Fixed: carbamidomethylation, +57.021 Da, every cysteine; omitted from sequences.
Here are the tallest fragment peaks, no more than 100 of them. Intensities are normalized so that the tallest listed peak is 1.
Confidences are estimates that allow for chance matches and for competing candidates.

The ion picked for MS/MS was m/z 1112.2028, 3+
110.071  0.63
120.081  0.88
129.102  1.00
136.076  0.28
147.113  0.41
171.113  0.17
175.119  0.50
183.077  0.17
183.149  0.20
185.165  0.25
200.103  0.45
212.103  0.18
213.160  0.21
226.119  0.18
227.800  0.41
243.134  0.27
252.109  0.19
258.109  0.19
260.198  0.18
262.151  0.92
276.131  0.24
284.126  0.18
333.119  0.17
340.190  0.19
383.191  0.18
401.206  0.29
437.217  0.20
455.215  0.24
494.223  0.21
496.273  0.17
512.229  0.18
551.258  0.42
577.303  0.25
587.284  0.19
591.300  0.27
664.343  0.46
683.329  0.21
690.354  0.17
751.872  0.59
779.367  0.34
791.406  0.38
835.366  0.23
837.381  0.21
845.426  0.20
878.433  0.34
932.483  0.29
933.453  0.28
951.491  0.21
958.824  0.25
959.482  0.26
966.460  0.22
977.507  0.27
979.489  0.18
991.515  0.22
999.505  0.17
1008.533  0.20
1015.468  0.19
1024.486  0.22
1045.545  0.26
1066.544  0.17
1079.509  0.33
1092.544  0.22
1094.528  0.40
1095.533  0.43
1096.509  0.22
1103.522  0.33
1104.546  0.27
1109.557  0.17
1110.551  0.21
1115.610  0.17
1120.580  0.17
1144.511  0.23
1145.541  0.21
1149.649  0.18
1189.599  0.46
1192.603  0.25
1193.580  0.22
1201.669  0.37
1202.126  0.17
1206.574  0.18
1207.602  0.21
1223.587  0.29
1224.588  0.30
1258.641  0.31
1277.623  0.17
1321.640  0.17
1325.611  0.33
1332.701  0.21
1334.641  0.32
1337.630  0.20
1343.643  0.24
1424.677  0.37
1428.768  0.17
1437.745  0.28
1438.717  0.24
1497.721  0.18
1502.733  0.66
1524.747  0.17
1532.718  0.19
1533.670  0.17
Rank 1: AQPLEDLDGFQELFQTPAGANDSVTVEESVK (prob. 90%)
Bond coverage: 11 of 30
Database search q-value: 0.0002
Protein: Proliferation marker protein Ki-67 (Mki67, E9PVX6)
Protein positions: 2030-2060
Measured neutral mass: 3333.587 Da
Order not fixed by the main ion series: A1-Q2, P3-T16, P17-A18, S23-V24, E27-V30
Explained peaks:
147.11 → y1
591.30 → y5
690.35 → y6
791.41 → y7
977.51 → y9
1092.54 → y10
1206.57 → y11
1277.62 → y12
1334.64 → y13
1502.73 → y15
751.87 → y15++
200.10 → b2
129.10 → y1-H2O
1189.60 → y22-H2O++
183.08 → b2-NH3
1325.61 → b12-H2O
226.12 → int(PAG)
455.22 → int(PLED)
683.33 → int(PLEDLD)
120.08 → immonium F

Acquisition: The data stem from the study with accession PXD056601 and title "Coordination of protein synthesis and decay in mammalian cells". The sample under study is from Mus musculus. Proteolysis: trypsin. Instrument: Orbitrap Exploris 480; fragmentation: HCD.